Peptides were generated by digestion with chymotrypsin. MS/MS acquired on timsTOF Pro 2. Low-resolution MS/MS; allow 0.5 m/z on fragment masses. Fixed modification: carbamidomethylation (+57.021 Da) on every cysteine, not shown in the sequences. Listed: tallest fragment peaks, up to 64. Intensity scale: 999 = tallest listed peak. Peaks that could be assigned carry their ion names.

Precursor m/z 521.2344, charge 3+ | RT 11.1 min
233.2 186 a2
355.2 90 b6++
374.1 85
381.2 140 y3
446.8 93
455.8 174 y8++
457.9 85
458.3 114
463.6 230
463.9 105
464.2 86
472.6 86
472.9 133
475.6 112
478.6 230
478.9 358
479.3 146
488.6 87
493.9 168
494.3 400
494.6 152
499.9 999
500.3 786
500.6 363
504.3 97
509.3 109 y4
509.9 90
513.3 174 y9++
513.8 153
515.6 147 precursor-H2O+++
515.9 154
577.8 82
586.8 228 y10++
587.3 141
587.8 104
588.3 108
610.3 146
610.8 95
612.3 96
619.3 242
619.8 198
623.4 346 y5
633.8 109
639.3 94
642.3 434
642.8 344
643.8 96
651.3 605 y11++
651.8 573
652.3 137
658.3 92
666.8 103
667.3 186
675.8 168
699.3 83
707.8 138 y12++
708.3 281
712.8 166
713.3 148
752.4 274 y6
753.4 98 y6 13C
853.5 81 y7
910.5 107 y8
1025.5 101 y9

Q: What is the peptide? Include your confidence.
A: M[+15.9949]IEM[+15.9949]DGTENKSKF
Match confidence: 0.99

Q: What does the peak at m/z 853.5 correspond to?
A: The ion at m/z 853.5 is y7, corresponding to the last 7 residues (TENKSKF), charge 1+.

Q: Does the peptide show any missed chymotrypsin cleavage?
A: Missed cleavages: none.

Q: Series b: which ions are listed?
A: b6.